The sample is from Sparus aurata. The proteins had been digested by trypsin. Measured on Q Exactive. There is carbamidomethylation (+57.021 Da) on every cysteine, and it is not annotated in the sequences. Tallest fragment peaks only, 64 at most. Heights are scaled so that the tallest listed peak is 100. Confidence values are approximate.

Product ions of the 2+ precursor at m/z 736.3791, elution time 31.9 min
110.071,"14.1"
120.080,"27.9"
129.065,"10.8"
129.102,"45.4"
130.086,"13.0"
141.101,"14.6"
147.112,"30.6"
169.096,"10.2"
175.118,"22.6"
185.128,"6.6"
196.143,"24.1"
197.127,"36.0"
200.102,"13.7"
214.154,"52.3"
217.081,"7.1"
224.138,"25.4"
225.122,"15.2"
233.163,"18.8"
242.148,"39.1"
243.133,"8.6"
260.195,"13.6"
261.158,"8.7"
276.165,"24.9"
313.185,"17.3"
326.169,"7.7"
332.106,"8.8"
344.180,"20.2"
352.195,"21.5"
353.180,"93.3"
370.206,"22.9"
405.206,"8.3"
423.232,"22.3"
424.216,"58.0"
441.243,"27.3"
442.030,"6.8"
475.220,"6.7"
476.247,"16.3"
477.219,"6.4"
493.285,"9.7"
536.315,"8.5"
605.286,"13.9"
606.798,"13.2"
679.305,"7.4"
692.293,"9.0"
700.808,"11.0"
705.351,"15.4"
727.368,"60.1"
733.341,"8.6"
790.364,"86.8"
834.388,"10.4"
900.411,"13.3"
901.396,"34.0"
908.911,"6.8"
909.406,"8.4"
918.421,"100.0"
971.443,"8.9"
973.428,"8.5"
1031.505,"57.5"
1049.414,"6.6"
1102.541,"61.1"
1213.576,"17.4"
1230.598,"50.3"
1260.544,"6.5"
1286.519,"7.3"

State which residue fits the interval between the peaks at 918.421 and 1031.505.
The separation is 113.084, consistent with leucine or isoleucine (L/I) at residue mass 113.084.

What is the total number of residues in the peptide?
Its length is 13 residues.

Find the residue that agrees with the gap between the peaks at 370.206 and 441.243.
The two peaks differ by 71.037; this matches alanine (A), residue mass 71.037.

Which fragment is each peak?
918.421 -> y8, 353.180 -> b3-NH3, 790.364 -> y7, 1102.541 -> y10, 727.368 -> prec-H2O++, 424.216 -> b4-NH3, 1031.505 -> y9, 214.154 -> a2, 1230.598 -> y11, 242.148 -> b2, 901.396 -> y8-NH3, 441.243 -> b4, 224.138 -> b2-H2O, 276.165 -> y2, 370.206 -> b3, 175.118 -> y1, 423.232 -> b4-H2O, 352.195 -> b3-H2O, 1213.576 -> y11-NH3, 313.185 -> internal-LQA, 476.247 -> y4, 225.122 -> b2-NH3, 605.286 -> y5, 200.102 -> internal-QA, 900.411 -> y8-H2O, 606.798 -> y11-H2O++, 733.341 -> y6, 536.315 -> b5-H2O, 405.206 -> y3, 185.128 -> internal-AI

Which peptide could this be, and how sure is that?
{"QLQAIQGQEAETR": "99%"}

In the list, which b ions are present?
b2, b3 and b4.